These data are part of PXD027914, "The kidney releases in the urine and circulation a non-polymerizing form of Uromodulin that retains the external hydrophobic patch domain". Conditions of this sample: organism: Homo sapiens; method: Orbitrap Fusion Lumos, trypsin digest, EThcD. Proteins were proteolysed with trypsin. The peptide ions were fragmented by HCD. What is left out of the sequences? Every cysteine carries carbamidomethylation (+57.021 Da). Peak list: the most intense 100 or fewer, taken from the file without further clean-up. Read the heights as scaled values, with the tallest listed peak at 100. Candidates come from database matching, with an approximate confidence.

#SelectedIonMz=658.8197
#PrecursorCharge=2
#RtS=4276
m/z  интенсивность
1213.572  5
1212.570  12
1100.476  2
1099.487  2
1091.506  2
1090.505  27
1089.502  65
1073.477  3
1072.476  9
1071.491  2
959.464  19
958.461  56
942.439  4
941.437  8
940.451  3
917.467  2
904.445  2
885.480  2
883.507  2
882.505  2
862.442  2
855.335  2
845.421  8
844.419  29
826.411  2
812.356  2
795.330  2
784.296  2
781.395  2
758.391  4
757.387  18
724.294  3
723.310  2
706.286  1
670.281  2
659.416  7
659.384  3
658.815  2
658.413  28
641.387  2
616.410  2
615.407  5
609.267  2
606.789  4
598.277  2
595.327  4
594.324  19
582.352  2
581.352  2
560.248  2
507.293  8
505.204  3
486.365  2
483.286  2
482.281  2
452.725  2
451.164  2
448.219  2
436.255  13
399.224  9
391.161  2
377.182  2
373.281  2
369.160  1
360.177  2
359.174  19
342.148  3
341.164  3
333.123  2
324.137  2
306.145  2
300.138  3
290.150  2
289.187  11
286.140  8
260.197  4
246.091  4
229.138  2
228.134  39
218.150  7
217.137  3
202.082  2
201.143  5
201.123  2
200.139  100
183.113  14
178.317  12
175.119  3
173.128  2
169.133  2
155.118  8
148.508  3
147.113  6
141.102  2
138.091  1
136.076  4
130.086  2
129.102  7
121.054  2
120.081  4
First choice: NLMNSYSAFAAK [secure]
PTMs: none; Chemical formula: C58H89N15O18S; Monoisotopic mass: 1315.6231 Da; Bond coverage: 10 of 11
Peak labels:
* 120.081 = Imm-F
* 129.102 = y1-18
* 130.086 = y1-17
* 136.076 = Imm-Y
* 147.113 = y1
* 200.139 = a2
* 201.123 = y2-17
* 201.143 = a2 iso1
* 202.082 = NS internal
* 218.150 = y2
* 228.134 = b2
* 229.138 = b2 iso1
* 246.091 = MN internal
* 289.187 = y3
* 290.150 = AFA internal
* 306.145 = SAF internal
* 333.123 = MNS internal
* 341.164 = b3-18
* 342.148 = b3-17
* 359.174 = b3
* 360.177 = b3 iso1
* 377.182 = SAFA internal
* 436.255 = y4
* 507.293 = y5
* 560.248 = b5
* 594.324 = y6
* 595.327 = y6 iso1
* 658.815 = parent^2+
* 706.286 = b6-17
* 723.310 = b6
* 757.387 = y7
* 758.391 = y7 iso1
* 826.411 = y8-18
* 844.419 = y8
* 845.421 = y8 iso1
* 940.451 = y9-18
* 941.437 = y9-17
* 942.439 = y9-17 iso1
* 958.461 = y9
* 959.464 = y9 iso1
* 1071.491 = y10-18
* 1072.476 = y10-17
* 1073.477 = y10-17 iso1
* 1089.502 = y10
* 1090.505 = y10 iso1
* 1091.506 = y10 iso2
* 1099.487 = b10